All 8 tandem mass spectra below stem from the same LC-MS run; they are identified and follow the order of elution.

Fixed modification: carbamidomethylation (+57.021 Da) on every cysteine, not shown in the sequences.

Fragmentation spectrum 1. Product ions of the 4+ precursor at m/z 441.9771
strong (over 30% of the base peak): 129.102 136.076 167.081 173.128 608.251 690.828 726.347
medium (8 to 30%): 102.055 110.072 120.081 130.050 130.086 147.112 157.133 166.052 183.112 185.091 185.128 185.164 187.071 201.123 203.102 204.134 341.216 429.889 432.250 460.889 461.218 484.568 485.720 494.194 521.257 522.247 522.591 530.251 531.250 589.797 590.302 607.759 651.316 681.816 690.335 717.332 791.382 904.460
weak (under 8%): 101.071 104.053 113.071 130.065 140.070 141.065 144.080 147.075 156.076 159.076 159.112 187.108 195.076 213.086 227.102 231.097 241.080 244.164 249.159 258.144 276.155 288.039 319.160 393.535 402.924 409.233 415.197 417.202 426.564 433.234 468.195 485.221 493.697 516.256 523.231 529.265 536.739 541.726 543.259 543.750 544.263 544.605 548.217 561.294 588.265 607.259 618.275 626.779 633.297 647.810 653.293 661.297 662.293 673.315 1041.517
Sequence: SLLASDHHLTEEERK 0.95
Assigned peaks:
y1 +K: 147.112
y3 +ER: 432.250
y4 +E: 561.294
y5 +E: 690.335
y6 +T: 791.382
y7 +L: 904.460
y8 +H: 1041.517
y9++ +H: 589.797
y9+++: 393.535
y11++ +SD: 690.828
y11+++: 460.889
y12++ +A: 726.347
y12+++: 484.568
b2 +SL: 201.123
y1-H2O: 129.102
y1-NH3: 130.086
y4-NH3: 544.263
y5-NH3: 673.315
y11-H2O++: 681.816
y12-H2O++: 717.332
b2-H2O: 183.112
b10-H2O++: 529.265
a2: 173.128
Imm-E: 102.055
Imm-H: 110.072
y9++ M+1: 590.302

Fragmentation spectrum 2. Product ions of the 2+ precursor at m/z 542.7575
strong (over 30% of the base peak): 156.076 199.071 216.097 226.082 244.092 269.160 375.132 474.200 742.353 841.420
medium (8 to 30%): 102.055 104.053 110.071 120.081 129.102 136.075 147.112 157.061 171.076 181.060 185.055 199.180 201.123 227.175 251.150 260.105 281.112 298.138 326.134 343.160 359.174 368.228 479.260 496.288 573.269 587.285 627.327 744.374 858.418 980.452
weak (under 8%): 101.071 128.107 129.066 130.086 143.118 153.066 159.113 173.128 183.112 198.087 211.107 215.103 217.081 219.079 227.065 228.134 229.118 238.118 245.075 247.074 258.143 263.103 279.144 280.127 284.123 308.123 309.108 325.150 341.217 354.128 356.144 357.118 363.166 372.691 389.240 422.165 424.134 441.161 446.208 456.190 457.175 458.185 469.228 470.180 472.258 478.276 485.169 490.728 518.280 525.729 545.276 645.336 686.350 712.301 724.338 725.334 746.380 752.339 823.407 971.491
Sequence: NEVDMQVLH 0.99
Assigned peaks:
y1 +H: 156.076
y2 +L: 269.160
y3 +V: 368.228
y4 +Q: 496.288
y5 +M: 627.327
y6 +D: 742.353
y7 +V: 841.420
b2 +NE: 244.092
b3 +V: 343.160
b4 +D: 458.185
y2-H2O: 251.150
y4-H2O: 478.276
y4-NH3: 479.260
y6-H2O: 724.338
y6-NH3++: 363.166
y7-H2O: 823.407
b2-H2O: 226.082
b2-NH3: 227.065
b3-H2O: 325.150
b3-NH3: 326.134
b4-NH3: 441.161
a2: 216.097
int. EV-CO: 201.123
int. EV-H2O: 211.107
int. VD: 215.103
int. DM-CO: 219.079
int. QV: 228.134
int. EV: 229.118
int. DM: 247.074
int. MQ: 260.105
int. QVL: 341.217
int. MQV: 359.174
int. DMQ: 375.132
int. MQVL: 472.258
int. VDMQ: 474.200
Imm-Q: 101.071
Imm-E: 102.055
Imm-M: 104.053
Imm-H: 110.071

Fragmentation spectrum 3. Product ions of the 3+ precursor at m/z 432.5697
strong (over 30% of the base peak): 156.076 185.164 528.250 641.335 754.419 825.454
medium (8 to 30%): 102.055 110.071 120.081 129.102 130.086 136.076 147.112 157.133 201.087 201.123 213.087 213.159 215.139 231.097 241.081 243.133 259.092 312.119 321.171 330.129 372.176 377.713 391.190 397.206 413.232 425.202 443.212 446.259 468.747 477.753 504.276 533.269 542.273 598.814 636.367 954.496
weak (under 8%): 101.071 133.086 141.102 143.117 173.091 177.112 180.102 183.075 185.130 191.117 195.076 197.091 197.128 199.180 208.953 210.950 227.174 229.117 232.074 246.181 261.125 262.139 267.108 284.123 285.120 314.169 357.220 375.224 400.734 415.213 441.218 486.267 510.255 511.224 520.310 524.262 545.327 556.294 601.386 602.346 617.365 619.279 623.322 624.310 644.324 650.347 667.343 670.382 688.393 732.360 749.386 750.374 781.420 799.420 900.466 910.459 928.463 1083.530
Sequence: VLEEALLSREH 0.99
Assigned peaks:
y1 +H: 156.076
y2 +E: 285.120
y3 +R: 441.218
y4 +S: 528.250
y5 +L: 641.335
y5++: 321.171
y6 +L: 754.419
y6++: 377.713
y7 +A: 825.454
y7++: 413.232
y8 +E: 954.496
y8++: 477.753
y9 +E: 1083.530
y10++ +L: 598.814
b2 +VL: 213.159
y2-H2O: 267.108
y4-NH3: 511.224
y5-H2O: 623.322
y5-NH3: 624.310
y8-H2O++: 468.747
y9-H2O++: 533.269
a2: 185.164
int. AL-CO: 157.133
int. EA-CO: 173.091
int. EA-H2O: 183.075
int. AL: 185.130
int. LL-CO: 199.180
int. EA: 201.087
int. LS: 201.123
int. LE-CO: 215.139
int. LL: 227.174
int. EE-CO: 231.097
int. EE-H2O: 241.081
int. LE: 243.133
int. EE: 259.092
int. EEA-H2O: 312.119
int. EAL: 314.169
int. EEA: 330.129
int. LSR: 357.220
int. LEE: 372.176
int. LEEA: 443.212
int. LSRE: 486.267
Imm-E: 102.055
Imm-H: 110.071

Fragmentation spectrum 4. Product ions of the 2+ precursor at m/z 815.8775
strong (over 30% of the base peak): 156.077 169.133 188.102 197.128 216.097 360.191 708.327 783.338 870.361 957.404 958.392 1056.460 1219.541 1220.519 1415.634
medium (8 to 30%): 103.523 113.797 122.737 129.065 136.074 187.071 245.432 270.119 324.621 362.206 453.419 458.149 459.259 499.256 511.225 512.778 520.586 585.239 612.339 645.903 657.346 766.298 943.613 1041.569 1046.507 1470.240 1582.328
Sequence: NTPVYVSSPTWENH 0.99
Assigned peaks:
y1 +H: 156.077
y2 +N: 270.119
y4 +WE: 585.239
y6 +PT: 783.338
y7 +S: 870.361
y8 +S: 957.404
y9 +V: 1056.460
y10 +Y: 1219.541
y12 +PV: 1415.634
y12++: 708.327
b2 +NT: 216.097
b10: 1046.507
y6-NH3: 766.298
a2: 188.102
int. PV-CO: 169.133
int. PV: 197.128
int. PVY: 360.191
int. VYV: 362.206
int. PVYV: 459.259
Imm-Y: 136.074

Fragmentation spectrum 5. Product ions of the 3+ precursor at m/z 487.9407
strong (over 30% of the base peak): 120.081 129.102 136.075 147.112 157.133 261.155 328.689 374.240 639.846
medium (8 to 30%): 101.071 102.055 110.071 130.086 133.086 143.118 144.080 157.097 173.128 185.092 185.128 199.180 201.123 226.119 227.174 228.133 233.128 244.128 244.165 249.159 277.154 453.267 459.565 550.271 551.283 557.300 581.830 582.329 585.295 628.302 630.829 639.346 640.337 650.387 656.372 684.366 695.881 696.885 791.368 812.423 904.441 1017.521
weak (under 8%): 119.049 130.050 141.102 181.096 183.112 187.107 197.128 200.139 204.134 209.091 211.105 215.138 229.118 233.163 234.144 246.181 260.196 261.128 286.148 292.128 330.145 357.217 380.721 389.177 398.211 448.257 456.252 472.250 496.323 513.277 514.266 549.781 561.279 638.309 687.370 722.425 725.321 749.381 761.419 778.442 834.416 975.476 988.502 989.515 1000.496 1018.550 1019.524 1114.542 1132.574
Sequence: ALDREVQYLLNK 0.99
Assigned peaks:
y1 +K: 147.112
y2 +N: 261.155
y3 +L: 374.240
y4++ +L: 244.165
y5 +Y: 650.387
y6 +Q: 778.442
y9++ +REV: 581.830
y10++ +D: 639.346
y11++ +L: 695.881
b2 +AL: 185.128
b4 +DR: 456.252
b5 +E: 585.295
b6 +V: 684.366
b7 +Q: 812.423
b8 +Y: 975.476
y1-H2O: 129.102
y1-NH3: 130.086
y2-NH3: 244.128
y3-NH3: 357.217
y6-NH3: 761.419
y8-NH3: 989.515
y10-NH3++: 630.829
y11-NH3++: 687.370
a2: 157.133
a5: 557.300
a6: 656.372
int. LL-CO: 199.180
int. VQ-CO: 200.139
int. LD-CO: 201.123
int. LL: 227.174
int. VQ: 228.133
int. LD: 229.118
int. YL-CO: 249.159
int. YL: 277.154
int. RE: 286.148
int. QY: 292.128
int. REVQ: 513.277
Imm-Q: 101.071
Imm-E: 102.055
Imm-Y: 136.075
y9++ M+1: 582.329
y10++ M+1: 639.846

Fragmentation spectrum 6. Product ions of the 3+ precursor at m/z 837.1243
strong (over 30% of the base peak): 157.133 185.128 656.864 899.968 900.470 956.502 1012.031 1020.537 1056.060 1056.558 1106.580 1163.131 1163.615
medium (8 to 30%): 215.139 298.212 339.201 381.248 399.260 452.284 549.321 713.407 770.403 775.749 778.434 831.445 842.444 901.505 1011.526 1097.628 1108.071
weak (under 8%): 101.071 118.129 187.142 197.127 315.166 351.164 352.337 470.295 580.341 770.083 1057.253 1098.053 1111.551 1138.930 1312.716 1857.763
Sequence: AILTAQLDEELGGTPVQSRVVQGK 0.90
Assigned peaks:
y8: 901.505
y10 +PV: 1097.628
y10++: 549.321
y13 +GGT: 1312.716
y13++: 656.864
y14++ +L: 713.407
y16++ +EE: 842.444
y17++ +D: 899.968
y18++ +L: 956.502
y19++ +Q: 1020.537
y20++ +A: 1056.060
y21++ +T: 1106.580
y22++ +L: 1163.131
y22+++: 775.749
b2 +AI: 185.128
b3 +L: 298.212
b4 +T: 399.260
b5 +A: 470.295
y3-NH3: 315.166
y19-H2O++: 1011.526
y19-NH3++: 1012.031
y21-NH3++: 1098.053
b4-H2O: 381.248
b5-H2O: 452.284
b6-H2O: 580.341
a2: 157.133
p-NH3+++: 831.445
int. LT-CO: 187.142
int. PV: 197.127
int. LT: 215.139
Imm-Q: 101.071
y17++ M+1: 900.470
y20++ M+1: 1056.558

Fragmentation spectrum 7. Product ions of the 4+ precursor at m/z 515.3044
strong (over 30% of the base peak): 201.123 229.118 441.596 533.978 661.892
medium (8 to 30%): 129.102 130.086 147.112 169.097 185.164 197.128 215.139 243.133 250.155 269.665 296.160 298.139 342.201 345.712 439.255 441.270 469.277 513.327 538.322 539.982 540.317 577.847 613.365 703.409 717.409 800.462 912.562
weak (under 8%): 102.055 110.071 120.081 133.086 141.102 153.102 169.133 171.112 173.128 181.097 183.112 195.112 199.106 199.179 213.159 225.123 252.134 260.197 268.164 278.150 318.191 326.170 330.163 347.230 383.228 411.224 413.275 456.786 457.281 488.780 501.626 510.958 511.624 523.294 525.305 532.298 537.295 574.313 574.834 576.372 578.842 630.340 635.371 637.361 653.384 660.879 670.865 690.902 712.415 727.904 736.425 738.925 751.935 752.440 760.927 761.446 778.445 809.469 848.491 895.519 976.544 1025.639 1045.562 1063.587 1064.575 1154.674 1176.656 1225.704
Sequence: VELVPPTPAEIPRAIQSLK 0.99
Assigned peaks:
y1 +K: 147.112
y2 +L: 260.197
y3 +S: 347.230
y8: 912.562
y8++: 456.786
y9 +I: 1025.639
y9++: 513.327
y10++ +E: 577.847
y11++ +A: 613.365
y12++ +P: 661.892
y12+++: 441.596
y13++ +T: 712.415
y15++ +PP: 809.469
y15+++: 539.982
b2 +VE: 229.118
b3 +L: 342.201
b4 +V: 441.270
b5 +P: 538.322
b6 +P: 635.371
b7 +T: 736.425
y1-H2O: 129.102
y1-NH3: 130.086
y12-NH3++: 653.384
y13-H2O++: 703.409
y14-H2O++: 751.935
y15-H2O++: 800.462
a2: 201.123
a4: 413.275
int. PA-CO: 141.102
int. PA: 169.097
int. VP-CO: 169.133
int. PT-CO: 171.112
int. PT-H2O: 181.097
int. LV-CO: 185.164
int. PP: 195.112
int. VP: 197.128
int. PT: 199.106
int. LV: 213.159
int. EL-CO: 215.139
int. EL-H2O: 225.123
int. EL: 243.133
int. PPT-H2O: 278.150
int. PPT: 296.160
int. PAE: 298.139
int. PAEI: 411.224
int. ELVP: 439.255
Imm-E: 102.055
y15+++ M+1: 540.317
y14-H2O++ M+1: 752.440

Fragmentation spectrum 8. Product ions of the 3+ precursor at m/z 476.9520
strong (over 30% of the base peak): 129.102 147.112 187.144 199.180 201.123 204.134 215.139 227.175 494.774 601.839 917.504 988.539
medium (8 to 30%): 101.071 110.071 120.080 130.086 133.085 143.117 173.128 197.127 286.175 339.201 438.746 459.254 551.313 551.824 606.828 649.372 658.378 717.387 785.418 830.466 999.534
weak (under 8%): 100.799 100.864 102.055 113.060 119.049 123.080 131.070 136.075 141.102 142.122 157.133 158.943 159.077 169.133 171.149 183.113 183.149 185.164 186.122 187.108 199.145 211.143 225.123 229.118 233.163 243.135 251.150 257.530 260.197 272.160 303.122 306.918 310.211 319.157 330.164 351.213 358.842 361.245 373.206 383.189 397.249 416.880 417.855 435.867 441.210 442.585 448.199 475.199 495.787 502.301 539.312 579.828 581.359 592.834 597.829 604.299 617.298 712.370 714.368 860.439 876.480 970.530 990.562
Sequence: LLTLASILREDGK 0.99
Assigned peaks:
y1 +K: 147.112
y2 +G: 204.134
y3 +D: 319.157
y4 +E: 448.199
y5 +R: 604.299
y6 +L: 717.387
y7 +I: 830.466
y8 +S: 917.504
y8++: 459.254
y9 +A: 988.539
y9++: 494.774
y10++ +L: 551.313
y11++ +T: 601.839
y12++ +L: 658.378
b2 +LL: 227.175
y1-H2O: 129.102
y1-NH3: 130.086
y2-H2O: 186.122
y2-NH3: 187.108
y9-H2O: 970.530
y11-H2O++: 592.834
y12-H2O++: 649.372
b3-H2O: 310.211
b6-H2O: 581.359
a2: 199.180
int. AS: 159.077
int. SI-CO: 173.128
int. SI-H2O: 183.113
int. LT-CO: 187.144
int. LT-H2O: 197.127
int. SI: 201.123
int. LT: 215.139
int. LAS: 272.160
int. TLA: 286.175
int. TLAS: 373.206
Imm-E: 102.055

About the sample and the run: Sampled organism(s): Homo sapiens. Sample conditions: material: colorectal tissue, microdissected cells (FFPE); clinical group: normal mucosa. Ion dissociation was performed by HCD.